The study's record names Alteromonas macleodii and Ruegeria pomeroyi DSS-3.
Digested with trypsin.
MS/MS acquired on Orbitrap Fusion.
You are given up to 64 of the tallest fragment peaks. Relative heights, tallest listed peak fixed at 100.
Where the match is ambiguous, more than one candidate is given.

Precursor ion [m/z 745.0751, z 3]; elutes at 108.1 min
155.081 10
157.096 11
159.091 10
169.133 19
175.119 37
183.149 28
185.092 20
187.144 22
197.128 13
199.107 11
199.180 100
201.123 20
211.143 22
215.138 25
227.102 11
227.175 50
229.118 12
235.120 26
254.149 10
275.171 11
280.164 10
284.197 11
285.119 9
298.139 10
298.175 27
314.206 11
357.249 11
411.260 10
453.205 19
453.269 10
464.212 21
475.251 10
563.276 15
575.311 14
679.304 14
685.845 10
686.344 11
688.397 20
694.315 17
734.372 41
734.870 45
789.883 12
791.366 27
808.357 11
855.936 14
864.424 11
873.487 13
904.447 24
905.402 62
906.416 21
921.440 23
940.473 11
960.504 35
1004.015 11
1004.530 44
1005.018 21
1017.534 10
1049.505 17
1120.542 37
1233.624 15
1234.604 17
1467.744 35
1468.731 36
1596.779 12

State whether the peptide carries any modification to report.
No modifications to list.

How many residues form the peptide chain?
Residue count: 21.

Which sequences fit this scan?
LISPLIEPHLAQGGLMVSSDR
Conf.: fairly confident, 90%

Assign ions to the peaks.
{"175.119": "y1", "464.212": "y4", "563.276": "y5", "694.315": "y6", "864.424": "y8", "921.440": "y9", "1049.505": "y10", "1120.542": "y11", "1233.624": "y12", "685.845": "y13^2", "1467.744": "y14", "734.372": "y14^2", "1596.779": "y15", "960.504": "y18^2", "1004.015": "y19^2", "227.175": "b2", "314.206": "b3", "411.260": "b4", "789.883": "y15-18^2", "199.180": "a2", "280.164": "internal-ISP-18", "298.175": "internal-ISP", "453.269": "internal-PLIE", "686.344": "y13^2 isotope", "734.870": "y14^2 isotope"}
Apparently also in the isolation window: GTRPTYDLIDAASGEVIAEAGK, 3+, precursor 745.38. Ions: y3 275.171, y5 475.251, b7 791.366, b8 904.447, b9 1017.534